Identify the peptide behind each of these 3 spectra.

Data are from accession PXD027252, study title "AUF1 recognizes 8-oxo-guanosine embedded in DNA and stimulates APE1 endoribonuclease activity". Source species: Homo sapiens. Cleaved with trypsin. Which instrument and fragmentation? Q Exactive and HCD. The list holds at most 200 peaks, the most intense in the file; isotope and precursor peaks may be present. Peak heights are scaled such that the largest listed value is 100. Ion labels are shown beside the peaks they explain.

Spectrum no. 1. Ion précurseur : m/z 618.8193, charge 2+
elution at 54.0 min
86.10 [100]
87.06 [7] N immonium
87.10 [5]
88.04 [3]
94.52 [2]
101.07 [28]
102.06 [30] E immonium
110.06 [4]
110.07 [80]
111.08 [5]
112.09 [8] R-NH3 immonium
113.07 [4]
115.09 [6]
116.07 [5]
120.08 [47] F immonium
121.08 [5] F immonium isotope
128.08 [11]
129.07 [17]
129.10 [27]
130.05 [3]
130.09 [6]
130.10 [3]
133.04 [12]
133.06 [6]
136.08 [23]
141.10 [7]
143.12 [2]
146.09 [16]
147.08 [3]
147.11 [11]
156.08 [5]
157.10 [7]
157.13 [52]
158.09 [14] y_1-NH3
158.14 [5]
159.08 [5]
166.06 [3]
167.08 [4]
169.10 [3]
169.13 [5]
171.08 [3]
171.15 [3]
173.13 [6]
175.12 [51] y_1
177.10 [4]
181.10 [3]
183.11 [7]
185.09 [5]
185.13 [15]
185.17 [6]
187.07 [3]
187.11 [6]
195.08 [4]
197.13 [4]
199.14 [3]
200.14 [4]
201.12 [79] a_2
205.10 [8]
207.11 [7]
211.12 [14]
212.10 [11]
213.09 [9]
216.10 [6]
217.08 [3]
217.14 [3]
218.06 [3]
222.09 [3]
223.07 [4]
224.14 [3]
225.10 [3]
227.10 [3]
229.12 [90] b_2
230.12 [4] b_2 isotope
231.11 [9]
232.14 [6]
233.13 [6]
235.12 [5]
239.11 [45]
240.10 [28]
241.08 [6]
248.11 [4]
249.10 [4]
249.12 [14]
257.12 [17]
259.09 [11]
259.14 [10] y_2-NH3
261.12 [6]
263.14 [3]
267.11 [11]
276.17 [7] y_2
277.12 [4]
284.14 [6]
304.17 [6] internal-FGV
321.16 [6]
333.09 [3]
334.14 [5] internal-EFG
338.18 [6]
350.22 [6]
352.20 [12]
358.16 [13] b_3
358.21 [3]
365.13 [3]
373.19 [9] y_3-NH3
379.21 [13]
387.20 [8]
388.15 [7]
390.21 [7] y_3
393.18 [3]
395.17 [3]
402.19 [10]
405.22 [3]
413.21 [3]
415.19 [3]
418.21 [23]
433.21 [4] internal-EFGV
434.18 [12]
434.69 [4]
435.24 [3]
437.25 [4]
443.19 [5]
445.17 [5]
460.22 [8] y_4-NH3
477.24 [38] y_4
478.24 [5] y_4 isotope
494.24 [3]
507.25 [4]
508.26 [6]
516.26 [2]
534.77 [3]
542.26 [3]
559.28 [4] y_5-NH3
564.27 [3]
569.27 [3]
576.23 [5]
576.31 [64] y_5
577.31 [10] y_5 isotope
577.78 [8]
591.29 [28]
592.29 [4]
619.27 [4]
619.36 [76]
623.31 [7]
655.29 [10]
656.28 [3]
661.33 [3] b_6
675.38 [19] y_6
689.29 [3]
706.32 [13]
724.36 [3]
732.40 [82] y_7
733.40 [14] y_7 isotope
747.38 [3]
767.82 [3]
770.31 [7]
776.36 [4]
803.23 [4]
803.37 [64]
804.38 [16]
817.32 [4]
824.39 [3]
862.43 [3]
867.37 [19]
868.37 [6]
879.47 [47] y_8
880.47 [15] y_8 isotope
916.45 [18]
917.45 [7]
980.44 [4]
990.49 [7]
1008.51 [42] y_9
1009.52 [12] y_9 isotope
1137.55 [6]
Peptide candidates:
- VEEFGVVSNTR (99%)
Modified residues: none | Molecular formula: C53H85N15O19 | Intensity explained: 36% | Protein's organism: Homo sapiens | Observed mass: 1235.624 Da

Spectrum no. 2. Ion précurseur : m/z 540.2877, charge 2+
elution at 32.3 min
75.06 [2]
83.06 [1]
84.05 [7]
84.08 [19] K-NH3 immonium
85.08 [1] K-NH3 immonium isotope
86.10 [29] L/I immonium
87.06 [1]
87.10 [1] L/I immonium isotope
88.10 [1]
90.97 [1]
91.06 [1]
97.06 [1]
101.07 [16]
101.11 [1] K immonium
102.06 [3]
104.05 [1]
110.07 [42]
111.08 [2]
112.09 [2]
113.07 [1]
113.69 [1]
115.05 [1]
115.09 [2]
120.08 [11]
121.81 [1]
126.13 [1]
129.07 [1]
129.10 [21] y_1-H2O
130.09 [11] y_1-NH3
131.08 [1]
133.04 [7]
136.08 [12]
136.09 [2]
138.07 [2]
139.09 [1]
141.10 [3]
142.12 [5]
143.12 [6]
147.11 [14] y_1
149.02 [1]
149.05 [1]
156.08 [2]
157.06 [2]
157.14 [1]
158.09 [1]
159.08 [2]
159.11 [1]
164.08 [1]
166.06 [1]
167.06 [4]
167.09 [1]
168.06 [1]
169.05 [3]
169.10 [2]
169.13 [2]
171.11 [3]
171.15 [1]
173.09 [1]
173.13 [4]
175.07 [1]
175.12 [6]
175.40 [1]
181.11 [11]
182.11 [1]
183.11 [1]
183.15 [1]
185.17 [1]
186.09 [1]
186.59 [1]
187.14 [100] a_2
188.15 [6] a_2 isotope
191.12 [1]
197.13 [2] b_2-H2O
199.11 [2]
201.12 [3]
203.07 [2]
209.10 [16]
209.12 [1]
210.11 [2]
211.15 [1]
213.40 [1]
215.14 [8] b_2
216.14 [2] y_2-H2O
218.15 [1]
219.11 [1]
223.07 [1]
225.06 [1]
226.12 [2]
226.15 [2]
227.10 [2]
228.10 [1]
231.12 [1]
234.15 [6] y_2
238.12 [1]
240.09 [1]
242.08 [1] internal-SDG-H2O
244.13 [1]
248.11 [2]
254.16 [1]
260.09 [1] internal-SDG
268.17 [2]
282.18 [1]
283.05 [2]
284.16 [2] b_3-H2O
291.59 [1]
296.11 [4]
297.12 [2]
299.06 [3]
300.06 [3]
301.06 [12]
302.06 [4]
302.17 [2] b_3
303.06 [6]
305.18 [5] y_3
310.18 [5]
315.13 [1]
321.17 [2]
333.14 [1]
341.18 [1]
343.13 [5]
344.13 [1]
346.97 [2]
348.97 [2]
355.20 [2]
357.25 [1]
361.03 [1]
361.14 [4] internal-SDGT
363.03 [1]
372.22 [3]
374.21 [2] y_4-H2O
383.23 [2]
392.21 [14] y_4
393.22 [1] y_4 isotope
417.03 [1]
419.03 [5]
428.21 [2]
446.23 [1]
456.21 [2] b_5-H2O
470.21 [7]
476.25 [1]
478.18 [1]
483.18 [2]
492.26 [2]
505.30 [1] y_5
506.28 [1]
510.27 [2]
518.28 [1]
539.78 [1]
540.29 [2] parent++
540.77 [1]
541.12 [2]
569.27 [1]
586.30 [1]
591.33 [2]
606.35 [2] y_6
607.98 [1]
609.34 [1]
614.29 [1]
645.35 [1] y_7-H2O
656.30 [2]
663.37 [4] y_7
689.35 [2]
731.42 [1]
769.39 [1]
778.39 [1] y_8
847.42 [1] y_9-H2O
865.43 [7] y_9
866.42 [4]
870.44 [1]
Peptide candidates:
- TISDGTISASK (99%)
Modified residues: none | Molecular formula: C44H78N12O19 | Intensity explained: 43% | Protein's organism: Homo sapiens | Observed mass: 1078.561 Da

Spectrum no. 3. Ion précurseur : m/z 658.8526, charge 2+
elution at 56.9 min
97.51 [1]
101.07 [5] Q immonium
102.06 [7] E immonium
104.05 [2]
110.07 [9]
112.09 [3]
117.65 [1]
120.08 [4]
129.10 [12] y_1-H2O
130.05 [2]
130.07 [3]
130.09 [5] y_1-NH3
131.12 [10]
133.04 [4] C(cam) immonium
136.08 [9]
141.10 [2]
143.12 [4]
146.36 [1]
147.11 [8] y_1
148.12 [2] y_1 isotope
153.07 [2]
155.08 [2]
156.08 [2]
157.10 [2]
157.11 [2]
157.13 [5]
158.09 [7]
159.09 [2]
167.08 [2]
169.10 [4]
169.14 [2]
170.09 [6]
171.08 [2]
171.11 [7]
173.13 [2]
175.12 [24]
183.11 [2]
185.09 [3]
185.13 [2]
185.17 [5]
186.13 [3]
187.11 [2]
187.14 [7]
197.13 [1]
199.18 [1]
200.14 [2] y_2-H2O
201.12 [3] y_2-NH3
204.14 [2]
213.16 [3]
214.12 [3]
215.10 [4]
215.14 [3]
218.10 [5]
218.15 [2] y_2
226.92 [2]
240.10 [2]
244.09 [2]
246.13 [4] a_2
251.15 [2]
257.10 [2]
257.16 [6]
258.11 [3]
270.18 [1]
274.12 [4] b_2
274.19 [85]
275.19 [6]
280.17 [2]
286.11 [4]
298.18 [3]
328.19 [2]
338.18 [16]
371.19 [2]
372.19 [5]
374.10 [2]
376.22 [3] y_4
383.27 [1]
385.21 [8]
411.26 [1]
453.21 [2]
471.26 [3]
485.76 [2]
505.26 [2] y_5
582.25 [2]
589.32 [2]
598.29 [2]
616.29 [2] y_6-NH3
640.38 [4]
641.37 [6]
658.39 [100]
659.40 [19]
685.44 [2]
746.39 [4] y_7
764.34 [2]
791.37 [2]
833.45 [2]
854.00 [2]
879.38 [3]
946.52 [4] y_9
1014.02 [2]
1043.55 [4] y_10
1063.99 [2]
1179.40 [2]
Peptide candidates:
- LC(cam)PSLIQESAAK (90%)
Modified residues: carbamidomethylation on C2 | Molecular formula: C56H97N15O19S | Intensity explained: 14% | Protein's organism: Homo sapiens | Observed mass: 1315.691 Da